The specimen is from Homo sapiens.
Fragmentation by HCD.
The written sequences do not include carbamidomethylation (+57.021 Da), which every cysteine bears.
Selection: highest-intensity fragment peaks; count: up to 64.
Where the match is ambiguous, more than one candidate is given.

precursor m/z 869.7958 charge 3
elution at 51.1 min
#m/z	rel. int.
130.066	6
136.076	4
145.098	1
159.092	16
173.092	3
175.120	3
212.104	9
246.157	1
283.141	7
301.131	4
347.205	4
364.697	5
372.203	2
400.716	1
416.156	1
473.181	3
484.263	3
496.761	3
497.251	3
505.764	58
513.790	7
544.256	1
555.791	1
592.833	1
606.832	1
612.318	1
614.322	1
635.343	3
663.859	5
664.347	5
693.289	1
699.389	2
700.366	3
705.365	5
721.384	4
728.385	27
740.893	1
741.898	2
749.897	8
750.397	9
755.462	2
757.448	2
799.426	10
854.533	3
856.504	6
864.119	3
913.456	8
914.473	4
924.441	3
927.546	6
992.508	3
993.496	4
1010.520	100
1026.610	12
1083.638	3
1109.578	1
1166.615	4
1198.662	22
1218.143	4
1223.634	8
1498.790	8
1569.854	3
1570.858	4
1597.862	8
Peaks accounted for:
- y1, 175.12
- y2, 246.16
- y3, 347.21
- y4, 484.26
- y6, 728.39
- y6(2+), 364.70
- y7, 799.43
- y8, 913.46
- y9, 1010.52
- y9(2+), 505.76
- y10, 1109.58
- y11, 1166.62
- y12, 1223.63
- y12(2+), 612.32
- y13(2+), 705.37
- y23(2+), 1218.14
- b2, 173.09
- b7, 757.45
- b8, 856.50
- b9, 927.55
- b10, 1026.61
- b11, 1083.64
- b12, 1198.66
- b14(2+), 721.38
- b15, 1498.79
- b15(2+), 749.90
- b16, 1597.86
- y9-H2O, 992.51
- y9-NH3, 993.50
- y9-H2O(2+), 496.76
- y9-NH3(2+), 497.25
- b15-H2O(2+), 740.89
- a2, 145.10
- a16, 1569.85
- prec-NH3(3+), 864.12
- int. PN, 212.10
- int. PNA, 283.14
- int. WGG, 301.13
- int. GDWG, 416.16
- Imm-W, 159.09
- b15(2+)+i, 750.40
- a16+i, 1570.86
Peptide: ATPALRFVAVGDWGGVPNAPFHTAR (prob. 99%)
Chemical formula: C120H179N35O31; Precursor mass error: +5.7 ppm; Intensity explained: 87%; Cleavages seen: 18 of 24; Protein's organism: Homo sapiens; Observed mass: 2606.366 Da